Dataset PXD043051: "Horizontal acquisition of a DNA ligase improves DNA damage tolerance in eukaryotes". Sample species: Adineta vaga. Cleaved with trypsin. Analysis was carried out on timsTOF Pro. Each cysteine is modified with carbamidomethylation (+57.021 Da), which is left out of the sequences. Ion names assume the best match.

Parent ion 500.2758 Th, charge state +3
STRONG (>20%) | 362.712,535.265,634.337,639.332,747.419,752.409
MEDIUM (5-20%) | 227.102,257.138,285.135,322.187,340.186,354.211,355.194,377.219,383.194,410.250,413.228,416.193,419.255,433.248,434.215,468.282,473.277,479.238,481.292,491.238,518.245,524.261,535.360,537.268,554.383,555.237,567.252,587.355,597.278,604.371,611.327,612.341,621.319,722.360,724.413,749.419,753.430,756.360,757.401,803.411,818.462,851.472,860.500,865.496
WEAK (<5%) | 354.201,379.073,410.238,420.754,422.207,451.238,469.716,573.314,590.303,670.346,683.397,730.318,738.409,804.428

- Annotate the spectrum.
  internal PE (227.10), a2 (257.14), b2 (285.14), internal PEI (340.19), b3 (413.23), b7(2+) (433.25), y3 (434.22), internal KPEI (468.28), y4-17 (518.25), y4 (535.27), a5 (611.33), b5-18 (621.32), y5 (634.34), b5 (639.33), a6 (724.41), y6 (747.42), b6 (752.41), y7 (860.50), b7 (865.50)

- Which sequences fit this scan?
  HFKPEILVTCVR - firm

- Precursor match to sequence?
  m/z (calc) = 500.2781; error = -4.7 ppm.

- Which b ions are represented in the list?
  b2, b3, b5, b6 and b7.